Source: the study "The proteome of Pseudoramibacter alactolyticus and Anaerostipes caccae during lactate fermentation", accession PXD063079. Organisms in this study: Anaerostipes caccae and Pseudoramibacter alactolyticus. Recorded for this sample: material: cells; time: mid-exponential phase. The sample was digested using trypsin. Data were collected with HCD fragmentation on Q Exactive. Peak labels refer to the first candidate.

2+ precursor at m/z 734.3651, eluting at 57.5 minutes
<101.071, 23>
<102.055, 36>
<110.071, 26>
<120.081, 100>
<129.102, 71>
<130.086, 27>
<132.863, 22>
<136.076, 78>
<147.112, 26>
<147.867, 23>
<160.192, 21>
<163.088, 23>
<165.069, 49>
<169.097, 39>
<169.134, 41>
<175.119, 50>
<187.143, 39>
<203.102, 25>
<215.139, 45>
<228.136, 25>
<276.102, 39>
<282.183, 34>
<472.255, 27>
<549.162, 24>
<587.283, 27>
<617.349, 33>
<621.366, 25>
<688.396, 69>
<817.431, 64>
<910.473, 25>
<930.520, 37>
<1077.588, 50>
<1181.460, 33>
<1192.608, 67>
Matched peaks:
- 120.081: imm. F
- 688.396: y6
- 1192.608: y10
- 817.431: y7
- 1077.588: y9
- 175.119: y1
- 276.102: b2
- 930.520: y8
- 102.055: imm. E
- 617.349: y5
- 587.283: b5-CH4SO
- 101.071: imm. Q
ID: M(+15.99)QDFLEALISER
Estimated probability: 99%
PTMs: oxidation on M1
Calculated mass: 1466.7075 Da
Precursor mass error: +5.5 ppm
Matched intensity: 44%
Cleavages seen: 7 of 11
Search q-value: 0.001
Protein: DUF1579 domain-containing protein (ANACAC_00419, B0MA45)
Residues: 1-12
Taxon: Anaerostipes caccae
Measured neutral mass: 1466.716 Da
Order not fixed by the main ion series: M1-Q2, L8-E11